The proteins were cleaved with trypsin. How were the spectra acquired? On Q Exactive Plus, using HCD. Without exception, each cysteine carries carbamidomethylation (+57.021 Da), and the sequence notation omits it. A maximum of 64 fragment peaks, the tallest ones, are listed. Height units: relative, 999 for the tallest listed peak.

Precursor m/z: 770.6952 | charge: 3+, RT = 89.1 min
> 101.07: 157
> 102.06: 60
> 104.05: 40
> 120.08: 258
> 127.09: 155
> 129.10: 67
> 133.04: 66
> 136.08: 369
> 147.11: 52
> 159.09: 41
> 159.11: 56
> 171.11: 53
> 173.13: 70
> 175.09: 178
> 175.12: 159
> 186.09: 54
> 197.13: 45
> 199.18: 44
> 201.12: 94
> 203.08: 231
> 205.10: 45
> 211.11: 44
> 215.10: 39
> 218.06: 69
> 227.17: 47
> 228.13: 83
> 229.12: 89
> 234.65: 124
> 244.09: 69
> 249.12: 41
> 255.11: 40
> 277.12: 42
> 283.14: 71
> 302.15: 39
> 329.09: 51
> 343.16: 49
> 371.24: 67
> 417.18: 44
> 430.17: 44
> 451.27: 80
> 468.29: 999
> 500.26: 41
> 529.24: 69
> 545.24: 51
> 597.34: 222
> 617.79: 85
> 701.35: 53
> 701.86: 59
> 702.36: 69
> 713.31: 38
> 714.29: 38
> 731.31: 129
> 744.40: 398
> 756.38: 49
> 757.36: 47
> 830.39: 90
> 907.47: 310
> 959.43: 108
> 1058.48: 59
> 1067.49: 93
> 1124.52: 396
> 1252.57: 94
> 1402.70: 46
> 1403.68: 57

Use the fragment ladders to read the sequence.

The precursor m/z of 770.6952 at charge 3+ translates to a neutral mass of 2309.064 Da.

For the y series, read from the C-terminus and start from water plus a proton (19.018):
y1 175.12: +156.10 = R
y3 371.24: +196.12 = possibly P + V
y4 468.29: +97.05 = P
y5 597.34: +129.05 = E
y6 744.40: +147.06 = F
y7 907.47: +163.07 = Y
y8 1067.49: +160.02 = C(+57.02)
y9 1124.52: +57.03 = G
y10 1252.57: +128.05 = Q
Subtracting the last y ion from MH+: 1057.50 = an unassigned stretch

Reading from the N-terminal end, the b series starts at a proton (1.007):
b2 203.08: +202.07 = possibly A + M, or D + S
b3 302.15: +99.07 = V
b4 417.18: +115.03 = D
b5 545.24: +128.06 = Q
b6 731.31: +186.07 = W
b7 830.39: +99.08 = V
b8 959.43: +129.04 = E

Between the cleavages of b 959.43 and y 1252.57, by the precursor mass: 99.08 = V

The steps fix [gap 202.07]VDQWVEVQGCYFEP[gap 196.12]R, where a mass stands for residues that they leave open.

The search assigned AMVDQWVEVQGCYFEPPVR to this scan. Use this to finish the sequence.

202.07 Da is AM, whose residues add up to 202.078.
196.12 Da is PV, whose residues add up to 196.121.
Calculated mass 2309.061 Da; observed 2309.064 Da.

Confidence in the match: 0.99
Fragment assignments:
immonium Q 101.07
immonium E 102.06
immonium M 104.05
immonium F 120.08
immonium C(cam) 133.04
immonium Y 136.08
immonium W 159.09
a2 175.09
y1 175.12
internal-QG 186.09
internal-PV 197.13
internal-VE-CO 201.12
b2 203.08
internal-VE-H2O 211.11
internal-VD 215.10
internal-GC 218.06
internal-VQ 228.13
internal-VE 229.12
y4++ 234.65
internal-DQ 244.09
internal-FE-CO 249.12
internal-FE 277.12
b3 302.15
internal-VDQ 343.16
y3 371.24
b4 417.18
internal-DQW 430.17
y4-NH3 451.27
y4 468.29
internal-VDQW 529.24
b5 545.24
y5 597.34
y10-H2O++ 617.79
b6-H2O 713.31
b6-NH3 714.29
b6 731.31
y6 744.40
b7 830.39
y7 907.47
b8 959.43
y8 1067.49
y9 1124.52
y10 1252.57